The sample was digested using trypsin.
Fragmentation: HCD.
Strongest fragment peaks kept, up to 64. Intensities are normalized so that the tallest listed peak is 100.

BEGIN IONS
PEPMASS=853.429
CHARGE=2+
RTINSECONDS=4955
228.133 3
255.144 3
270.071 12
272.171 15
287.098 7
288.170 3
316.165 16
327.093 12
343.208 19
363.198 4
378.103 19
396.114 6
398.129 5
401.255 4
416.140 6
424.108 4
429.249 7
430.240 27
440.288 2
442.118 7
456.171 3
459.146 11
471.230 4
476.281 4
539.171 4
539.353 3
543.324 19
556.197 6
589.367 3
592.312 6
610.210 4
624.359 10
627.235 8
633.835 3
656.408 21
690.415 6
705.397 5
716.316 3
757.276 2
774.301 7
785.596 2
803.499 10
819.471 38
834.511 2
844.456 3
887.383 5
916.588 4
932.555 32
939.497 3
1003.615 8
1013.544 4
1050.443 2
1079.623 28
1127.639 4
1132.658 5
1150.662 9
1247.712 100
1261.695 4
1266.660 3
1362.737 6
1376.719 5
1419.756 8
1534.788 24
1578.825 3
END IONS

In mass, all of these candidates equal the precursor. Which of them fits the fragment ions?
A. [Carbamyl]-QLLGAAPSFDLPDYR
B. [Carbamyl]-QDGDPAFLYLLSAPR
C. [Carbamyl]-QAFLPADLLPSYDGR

B, which is [Carbamyl]-QDGDPAFLYLLSAPR.

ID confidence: 99%
Assignments: 255.14: y2-NH3, 270.07: b2-NH3, 272.17: y2, 287.10: b2, 316.17: PAF internal, 327.09: b3-NH3, 343.21: y3, 429.25: PAFL internal, 430.24: y4, 442.12: b4-NH3, 459.15: b4, 539.17: b5-NH3, 543.32: y5, 556.20: b5, 592.31: PAFLY internal, 610.21: b6-NH3, 624.36: y11²⁺, 627.24: b6, 656.41: y6, 705.40: PAFLYL internal, 757.28: b7-NH3, 774.30: b7, 819.47: y7, 887.38: b8, 932.56: y8, 1050.44: b9, 1079.62: y9, 1132.66: y10-H2O, 1150.66: y10, 1247.71: y11, 1362.74: y12, 1419.76: y13, 1534.79: y14